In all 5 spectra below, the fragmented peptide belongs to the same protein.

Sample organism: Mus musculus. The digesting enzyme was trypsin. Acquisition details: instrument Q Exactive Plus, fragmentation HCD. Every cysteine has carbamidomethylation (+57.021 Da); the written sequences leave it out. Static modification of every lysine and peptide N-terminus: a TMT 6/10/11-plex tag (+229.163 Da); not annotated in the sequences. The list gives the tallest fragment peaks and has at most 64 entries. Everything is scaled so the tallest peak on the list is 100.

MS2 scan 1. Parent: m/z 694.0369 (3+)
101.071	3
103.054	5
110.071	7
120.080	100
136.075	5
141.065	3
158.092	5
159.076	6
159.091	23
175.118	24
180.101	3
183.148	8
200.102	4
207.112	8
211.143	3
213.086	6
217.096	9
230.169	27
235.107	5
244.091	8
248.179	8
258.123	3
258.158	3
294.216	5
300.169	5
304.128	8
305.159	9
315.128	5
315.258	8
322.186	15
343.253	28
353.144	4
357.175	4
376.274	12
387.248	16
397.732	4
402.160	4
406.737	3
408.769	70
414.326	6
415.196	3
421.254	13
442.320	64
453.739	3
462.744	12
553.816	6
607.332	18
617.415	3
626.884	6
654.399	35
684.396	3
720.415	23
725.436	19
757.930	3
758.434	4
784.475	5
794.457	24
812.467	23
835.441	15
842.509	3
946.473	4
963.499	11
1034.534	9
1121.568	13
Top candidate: LVPDASFSAQDLWVFR
Confidence in the match: 99%
Peak assignments:
- 120.080: imm(F)
- 442.320: b2
- 654.399: b4
- 343.253: b1
- 230.169: intact tag
- 175.118: y1
- 794.457: b6-H2O
- 159.091: imm(W)
- 812.467: b6
- 720.415: y5
- 725.436: b5
- 607.332: y4
- 835.441: y6
- 322.186: y2
- 1121.568: y9
- 421.254: y3
- 963.499: y7
- 1034.534: y8
- 305.159: y2-NH3
- 217.096: internal-SF-H2O
- 207.112: internal-SF-CO
- 244.091: internal-QD
- 315.258: a1
- 414.326: a2
- 213.086: internal-PD
- 159.076: internal-AS
- 315.128: internal-AQD
- 158.092: y1-NH3
- 235.107: internal-SF
- 784.475: a6
- 300.169: internal-LW
- 946.473: y7-NH3
- 357.175: internal-QDL
- 402.160: internal-SAQD
- 200.102: internal-AQ
- 101.071: imm(Q)
- 415.196: internal-DLW
- 141.065: internal-AS-H2O

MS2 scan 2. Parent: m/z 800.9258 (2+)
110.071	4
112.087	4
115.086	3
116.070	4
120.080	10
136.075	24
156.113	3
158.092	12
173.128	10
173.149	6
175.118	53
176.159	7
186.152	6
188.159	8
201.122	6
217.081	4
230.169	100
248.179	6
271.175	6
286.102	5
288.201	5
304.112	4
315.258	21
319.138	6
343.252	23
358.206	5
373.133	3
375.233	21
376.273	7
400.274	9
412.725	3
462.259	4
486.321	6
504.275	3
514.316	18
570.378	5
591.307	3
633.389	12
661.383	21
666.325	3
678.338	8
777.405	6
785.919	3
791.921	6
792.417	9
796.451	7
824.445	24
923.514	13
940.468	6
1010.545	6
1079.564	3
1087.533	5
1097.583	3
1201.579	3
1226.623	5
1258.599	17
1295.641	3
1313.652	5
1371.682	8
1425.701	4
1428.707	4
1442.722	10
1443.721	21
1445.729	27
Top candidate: LGNFYVSSESIR
Confidence in the match: 99%
Peak assignments:
- 230.169: intact tag
- 175.118: y1
- 824.445: b5
- 136.075: imm(Y)
- 343.252: b1
- 375.233: y3
- 315.258: a1
- 661.383: b4
- 514.316: b3
- 1258.599: y11
- 923.514: b6
- 633.389: a4
- 158.092: y1-NH3
- 173.128: internal-SI-CO
- 120.080: imm(F)
- 792.417: parent-NH3 2+
- 400.274: b2
- 678.338: y6
- 796.451: a5
- 777.405: y7
- 791.921: parent-H2O 2+
- 271.175: y2-NH3
- 486.321: a3
- 940.468: y8
- 1010.545: b7
- 319.138: internal-GNF
- 201.122: internal-SI
- 1226.623: b9
- 288.201: y2
- 1087.533: y9
- 286.102: internal-SSE-H2O
- 1313.652: b10
- 358.206: y3-NH3
- 217.081: internal-SE
- 304.112: internal-SSE
- 112.087: imm(R-NH3)
- 1201.579: y10
- 591.307: y5
- 1079.564: b8-H2O
- 1295.641: b10-H2O
- 1097.583: b8
- 504.275: y4

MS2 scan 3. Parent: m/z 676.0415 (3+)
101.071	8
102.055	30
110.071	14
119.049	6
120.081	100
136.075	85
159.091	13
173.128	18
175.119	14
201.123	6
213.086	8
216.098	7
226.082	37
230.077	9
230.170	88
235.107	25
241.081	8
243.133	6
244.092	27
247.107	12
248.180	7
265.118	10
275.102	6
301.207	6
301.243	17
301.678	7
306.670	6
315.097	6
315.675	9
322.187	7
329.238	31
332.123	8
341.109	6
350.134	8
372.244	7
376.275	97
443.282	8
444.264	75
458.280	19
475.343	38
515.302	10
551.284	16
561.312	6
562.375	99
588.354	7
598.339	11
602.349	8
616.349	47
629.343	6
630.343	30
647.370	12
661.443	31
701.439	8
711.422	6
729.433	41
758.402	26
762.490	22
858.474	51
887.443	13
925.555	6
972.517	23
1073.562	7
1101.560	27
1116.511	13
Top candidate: VEGTLENEYTVSVK
Confidence in the match: 99%
Peak assignments:
- 562.375: y3
- 376.275: y1
- 230.170: intact tag
- 136.075: imm(Y)
- 858.474: b6
- 616.349: b4
- 729.433: b5
- 475.343: y2
- 226.082: internal-EN-H2O
- 329.238: b1
- 661.443: y4
- 102.055: imm(E)
- 244.092: internal-EN
- 1101.560: b8
- 972.517: b7
- 762.490: y5
- 458.280: b2
- 173.128: internal-TV-CO
- 301.243: a1
- 247.107: internal-YT-H2O
- 598.339: b4-H2O
- 515.302: b3
- 265.118: internal-YT
- 701.439: a5
- 216.098: internal-EN-CO
- 588.354: a4
- 1073.562: a8
- 201.123: internal-TV
- 711.422: b5-H2O
- 925.555: y6
- 243.133: internal-LE

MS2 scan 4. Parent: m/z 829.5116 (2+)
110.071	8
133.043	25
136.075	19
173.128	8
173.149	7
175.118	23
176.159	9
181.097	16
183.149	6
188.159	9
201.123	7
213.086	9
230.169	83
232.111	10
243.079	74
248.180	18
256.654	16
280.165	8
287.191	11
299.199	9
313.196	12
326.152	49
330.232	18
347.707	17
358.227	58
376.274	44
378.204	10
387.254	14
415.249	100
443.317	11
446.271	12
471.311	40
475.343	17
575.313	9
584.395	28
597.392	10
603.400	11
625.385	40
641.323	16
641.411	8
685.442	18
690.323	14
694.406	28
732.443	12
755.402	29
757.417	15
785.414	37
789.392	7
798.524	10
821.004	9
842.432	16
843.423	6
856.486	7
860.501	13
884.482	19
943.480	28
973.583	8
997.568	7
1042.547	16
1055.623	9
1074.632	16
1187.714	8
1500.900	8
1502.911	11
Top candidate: QLITLQEQVK
Confidence in the match: 99%
Peak assignments:
- 230.169: intact tag
- 358.227: b1
- 376.274: y1
- 471.311: b2
- 584.395: b3
- 685.442: b4
- 330.232: a1
- 475.343: y2
- 1074.632: y7
- 860.501: y5
- 732.443: y4
- 603.400: y3
- 443.317: a2
- 798.524: b5
- 821.004: parent-NH3 2+
- 1055.623: b7
- 973.583: y6
- 1187.714: y8

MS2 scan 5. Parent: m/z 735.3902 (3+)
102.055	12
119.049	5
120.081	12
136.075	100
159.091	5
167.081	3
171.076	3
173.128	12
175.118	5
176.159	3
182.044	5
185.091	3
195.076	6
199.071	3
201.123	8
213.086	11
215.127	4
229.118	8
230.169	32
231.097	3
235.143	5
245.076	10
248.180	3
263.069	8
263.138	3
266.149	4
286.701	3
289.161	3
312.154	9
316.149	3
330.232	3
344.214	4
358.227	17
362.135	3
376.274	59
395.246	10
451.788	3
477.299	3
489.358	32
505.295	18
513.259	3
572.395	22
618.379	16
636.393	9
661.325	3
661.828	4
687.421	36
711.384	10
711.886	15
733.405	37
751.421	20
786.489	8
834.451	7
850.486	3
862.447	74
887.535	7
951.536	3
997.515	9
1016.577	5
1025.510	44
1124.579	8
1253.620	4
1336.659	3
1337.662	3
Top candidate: QFIDEYVETVDM[+15.9949]LK
Confidence in the match: 99%
Peak assignments:
- 136.075: imm(Y)
- 862.447: b5
- 376.274: y1
- 1025.510: b6
- 733.405: b4
- 687.421: y4-CH4SO
- 230.169: intact tag
- 489.358: y2
- 572.395: y3-CH4SO
- 751.421: y4
- 505.295: b2
- 358.227: b1
- 618.379: b3
- 173.128: internal-TV-CO
- 120.081: imm(F)
- 102.055: imm(E)
- 213.086: internal-ET-H2O
- 245.076: internal-DE
- 997.515: a6
- 636.393: y3
- 1124.579: b7
- 786.489: y5-CH4SO
- 263.069: internal-DM[+15.9949]
- 229.118: internal-ID
- 201.123: internal-TV
- 834.451: a5
- 887.535: y6-CH4SO
- 1016.577: y7-CH4SO
- 235.143: internal-YV-CO
- 1253.620: b8
- 316.149: internal-TVD
- 362.135: internal-VDM[+15.9949]
- 1337.662: b9-H2O 13C
- 330.232: a1
- 1336.659: b9-H2O
- 850.486: y5
- 477.299: a2
- 263.138: internal-YV
- 231.097: internal-ET
- 951.536: y6

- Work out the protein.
  Phosphoinositide 3-kinase adapter protein 1 (Pik3ap1, Q9EQ32).

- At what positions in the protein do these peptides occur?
  LVPDASFSAQDLWVFR (47-62), VEGTLENEYTVSVK (223-236), QFIDEYVETVDMLK (390-403), LGNFYVSSESIR (566-577), QLITLQEQVK (607-616).

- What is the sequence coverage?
  Sequence coverage: 66/811 residues, 8%.